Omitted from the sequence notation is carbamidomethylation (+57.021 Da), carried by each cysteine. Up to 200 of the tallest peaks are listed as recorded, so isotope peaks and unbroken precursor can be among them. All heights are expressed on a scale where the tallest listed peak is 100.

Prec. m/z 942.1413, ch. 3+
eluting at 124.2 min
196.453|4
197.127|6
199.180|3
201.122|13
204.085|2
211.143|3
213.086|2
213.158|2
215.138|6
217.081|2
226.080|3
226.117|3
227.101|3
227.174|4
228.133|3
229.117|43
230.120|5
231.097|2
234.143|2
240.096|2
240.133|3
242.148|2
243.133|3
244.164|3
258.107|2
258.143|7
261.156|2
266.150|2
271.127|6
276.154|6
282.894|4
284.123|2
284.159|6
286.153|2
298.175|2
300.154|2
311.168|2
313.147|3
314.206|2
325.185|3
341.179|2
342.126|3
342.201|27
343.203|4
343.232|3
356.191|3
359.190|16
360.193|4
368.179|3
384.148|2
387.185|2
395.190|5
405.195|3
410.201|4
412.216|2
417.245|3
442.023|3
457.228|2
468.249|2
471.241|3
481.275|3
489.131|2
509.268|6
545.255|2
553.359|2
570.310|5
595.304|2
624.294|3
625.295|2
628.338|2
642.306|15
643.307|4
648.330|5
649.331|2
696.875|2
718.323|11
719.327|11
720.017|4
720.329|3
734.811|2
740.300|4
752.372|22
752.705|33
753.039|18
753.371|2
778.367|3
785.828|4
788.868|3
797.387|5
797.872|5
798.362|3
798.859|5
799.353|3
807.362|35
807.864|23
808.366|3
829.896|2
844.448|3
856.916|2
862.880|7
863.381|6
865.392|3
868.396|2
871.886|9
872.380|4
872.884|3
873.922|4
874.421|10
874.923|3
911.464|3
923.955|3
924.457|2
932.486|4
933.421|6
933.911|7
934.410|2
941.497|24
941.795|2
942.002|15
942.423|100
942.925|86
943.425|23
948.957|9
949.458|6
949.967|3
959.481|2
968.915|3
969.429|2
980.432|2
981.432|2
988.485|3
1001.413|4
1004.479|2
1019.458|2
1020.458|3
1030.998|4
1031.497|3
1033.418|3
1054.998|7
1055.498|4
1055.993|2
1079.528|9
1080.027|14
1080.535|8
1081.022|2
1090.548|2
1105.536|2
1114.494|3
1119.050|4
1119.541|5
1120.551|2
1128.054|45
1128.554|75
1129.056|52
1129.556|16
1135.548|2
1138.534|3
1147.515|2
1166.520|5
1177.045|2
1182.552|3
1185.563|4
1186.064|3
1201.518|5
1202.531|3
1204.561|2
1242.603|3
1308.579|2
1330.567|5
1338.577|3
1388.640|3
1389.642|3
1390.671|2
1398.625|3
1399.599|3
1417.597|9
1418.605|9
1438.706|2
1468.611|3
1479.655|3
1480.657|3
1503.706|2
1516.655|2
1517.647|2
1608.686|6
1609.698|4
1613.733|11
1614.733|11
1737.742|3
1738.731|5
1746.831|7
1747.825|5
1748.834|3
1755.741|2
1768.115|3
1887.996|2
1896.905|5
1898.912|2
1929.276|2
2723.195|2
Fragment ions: 359.190: y3 +PDK | 545.255: y5 +GE | 642.306: y6 +P | 395.190: y7(2+) +F | 1746.831: y16 | 873.922: y16(2+) | 1030.998: y20(2+) | 1079.528: y21(2+) +P | 1128.054: y22(2+) +P | 1185.563: y23(2+) +D | 229.117: b2 +VE | 342.201: b3 +I | 570.310: b5 +LD | 341.179: y3-18 | 624.294: y6-18 | 1204.561: y11-18 | 1119.050: y22-18(2+) | 1119.541: y22-17(2+) | 1177.045: y23-17(2+) | 201.122: a2 | 314.206: a3 | 228.133: int GAV | 284.123: int PGE | 313.147: int PSGA | 325.185: int GAVP | 342.126: int EPD | 410.201: int PPSGA | 412.216: int PSGAV | 471.241: int EILD | 509.268: int PPSGAV | 230.120: b2 iso1 | 343.203: b3 iso1 | 360.193: y3 iso1 | 625.295: y6-18 iso1 | 643.307: y6 iso1 | 1031.497: y20(2+) iso1 | 1080.027: y21(2+) iso1 | 1080.535: y21(2+) iso2 | 1128.554: y22(2+) iso1 | 1129.056: y22(2+) iso2 | 1129.556: y22(2+) iso3 | 1186.064: y23(2+) iso1 | 1747.825: y16 iso1 | 1748.834: y16 iso2
Likeliest peptide: VEILDPPSGAVPGDRVTFQGFPGEPDK, probability 0.90
PTMs: none
Formula: C127H194N32O41
Share of listed intensity explained: 33%
Backbone bonds with an ion: 11 of 26
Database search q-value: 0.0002
From protein: Aminoacyl tRNA synthetase complex interacting multifunctional protein 1a (AIMP1, A0A671WZG6)
Residues: 256-282
Protein's organism: Sparus aurata
Stretches of unproven order: V1-E2, S8-V11, P12-G20, G23-E24, P25-K27

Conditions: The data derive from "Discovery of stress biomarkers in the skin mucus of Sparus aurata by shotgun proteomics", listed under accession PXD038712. Taxonomy: Sparus aurata. Sample conditions: material: skin mucus; treatment: hypoxia. Protease used: trypsin. Spectra from Q Exactive.